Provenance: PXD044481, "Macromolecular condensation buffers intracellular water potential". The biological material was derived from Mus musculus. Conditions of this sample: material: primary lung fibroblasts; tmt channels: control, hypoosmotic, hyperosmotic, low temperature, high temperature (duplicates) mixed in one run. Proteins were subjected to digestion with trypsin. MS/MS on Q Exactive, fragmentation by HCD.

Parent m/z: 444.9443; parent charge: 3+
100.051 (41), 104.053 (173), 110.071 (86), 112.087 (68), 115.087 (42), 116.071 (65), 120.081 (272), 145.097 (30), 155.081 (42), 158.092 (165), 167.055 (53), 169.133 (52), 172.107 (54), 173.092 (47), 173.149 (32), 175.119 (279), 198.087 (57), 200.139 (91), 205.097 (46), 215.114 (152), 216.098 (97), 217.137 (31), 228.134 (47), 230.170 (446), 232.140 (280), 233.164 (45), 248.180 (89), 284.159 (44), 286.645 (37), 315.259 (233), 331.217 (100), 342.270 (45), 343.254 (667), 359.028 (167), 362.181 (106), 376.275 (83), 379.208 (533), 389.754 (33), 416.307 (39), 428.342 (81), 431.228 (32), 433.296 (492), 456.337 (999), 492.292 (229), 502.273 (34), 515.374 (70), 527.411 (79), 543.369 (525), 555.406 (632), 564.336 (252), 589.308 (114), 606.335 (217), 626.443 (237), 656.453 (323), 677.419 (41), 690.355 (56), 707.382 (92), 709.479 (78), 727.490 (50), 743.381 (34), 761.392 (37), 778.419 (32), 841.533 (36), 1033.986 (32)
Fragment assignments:
  175.119 y1 +R
  232.140 y2 +G
  379.208 y3 +F
  492.292 y4 +L
  606.335 y5 +N
  707.382 y6 +T
  778.419 y7 +A
  343.254 b1 +[TMT6plex]-I
  456.337 b2 +L
  555.406 b3 +V
  626.443 b4 +A
  727.490 b5 +T
  841.533 b6 +N
  158.092 y1-NH3
  215.114 y2-NH3
  362.181 y3-NH3
  589.308 y5-NH3
  690.355 y6-NH3
  761.392 y7-NH3
  709.479 b5-H2O
  315.259 a1
  428.342 a2
  527.411 a3
  145.097 int AT-CO
  155.081 int AT-H2O
  173.092 int AT
  198.087 int TN-H2O
  200.139 int NL-CO
  205.097 int FG
  216.098 int TN
  228.134 int NL
  112.087 immonium R-NH3
  120.081 immonium F
  230.170 intact tag
Possible identities:
* [TMT6plex]-ILVATNLFGR, probability 0.99
Molecular formula: C59[13C]4H106N15[15N]O15
Precursor error: -1.3 ppm
Explained intensity: 68%
Backbone bonds with an ion: 9 of 9
Order taken from the database: none